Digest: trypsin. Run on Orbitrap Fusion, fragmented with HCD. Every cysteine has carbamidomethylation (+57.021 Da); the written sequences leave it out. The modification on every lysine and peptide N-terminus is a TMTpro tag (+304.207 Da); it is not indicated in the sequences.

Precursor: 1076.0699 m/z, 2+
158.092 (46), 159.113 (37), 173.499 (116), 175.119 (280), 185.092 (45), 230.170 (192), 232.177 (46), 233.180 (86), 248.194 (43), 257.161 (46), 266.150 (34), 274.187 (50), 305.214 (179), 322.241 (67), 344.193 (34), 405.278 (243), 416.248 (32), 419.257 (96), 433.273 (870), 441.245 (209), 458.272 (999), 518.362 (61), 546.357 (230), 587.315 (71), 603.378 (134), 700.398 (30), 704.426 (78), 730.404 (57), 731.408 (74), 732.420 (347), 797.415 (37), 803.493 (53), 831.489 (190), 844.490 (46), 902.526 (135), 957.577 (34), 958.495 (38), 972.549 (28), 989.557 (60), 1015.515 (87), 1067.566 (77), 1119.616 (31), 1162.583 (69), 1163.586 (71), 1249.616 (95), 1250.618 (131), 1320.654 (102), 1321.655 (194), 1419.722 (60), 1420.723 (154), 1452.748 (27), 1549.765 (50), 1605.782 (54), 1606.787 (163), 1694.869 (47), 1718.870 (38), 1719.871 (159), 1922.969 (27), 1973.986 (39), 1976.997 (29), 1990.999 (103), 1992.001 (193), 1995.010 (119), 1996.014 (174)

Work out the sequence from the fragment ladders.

For the precursor at m/z 1076.0699 in charge state 2+, the neutral mass is 2150.125 Da.

For the y series, read from the C-terminus and start from water plus a proton (19.018):
y1 175.119: +156.101 = R
y2 274.187: +99.068 = V
y4 458.272: +184.085 = possibly P + S (order not shown)
y5 587.315: +129.043 = E
y6 700.398: +113.083 = L/I
y(n) 958.495: +258.097 = possibly E + E
y(n) 1015.515: +57.020 = G
y(n) 1162.583: +147.068 = F
y(n) 1249.616: +87.033 = S
y(n) 1320.654: +71.038 = A
y(n) 1419.722: +99.068 = V
y(n) 1605.782: +186.060 = possibly W, or A + D, or E + G (order not shown)
y(n) 1718.870: +113.088 = L/I
From the last y ion to the whole peptide (MH+): 432.26 = Q with the terminal +304.21

b series, reading in from the N-terminus, initial value a proton (1.007):
b1 433.273: +432.266 = Q with the terminal +304.21
b2 546.357: +113.084 = L/I
b3 603.378: +57.021 = G
b4 732.420: +129.042 = E
b5 831.489: +99.069 = V
b6 902.526: +71.037 = A
b7 989.557: +87.031 = S

So far the sequence reads QLGEVASFG[258.097]LE[184.085]VR, with masses in place of the unread parts. Read L as L or I.

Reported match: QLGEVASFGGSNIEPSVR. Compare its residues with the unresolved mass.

258.097 = GSN (calculated 258.096)
184.085 = PS (calculated 184.085)
The peptide's calculated mass is 2150.129 Da.

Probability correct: 0.99
Fragment matches: 175.119 y1+ | 274.187 y2+ | 458.272 y4+ | 587.315 y5+ | 700.398 y6+ | 958.495 y9+ | 1015.515 y10+ | 1162.583 y11+ | 1249.616 y12+ | 1320.654 y13+ | 1419.722 y14+ | 1605.782 y16+ | 1718.870 y17+ | 433.273 b1+ | 546.357 b2+ | 603.378 b3+ | 732.420 b4+ | 831.489 b5+ | 902.526 b6+ | 989.557 b7+ | 158.092 y1-NH3+ | 257.161 y2-NH3+ | 344.193 y3-NH3+ | 441.245 y4-NH3+ | 797.415 y7-NH3+ | 405.278 a1+ | 518.362 a2+ | 704.426 a4+ | 803.493 a5+ | 1067.566 parent-NH3++ | 185.092 int PS | 305.214 whole tag | 1163.586 y11+ M+1 | 1250.618 y12+ M+1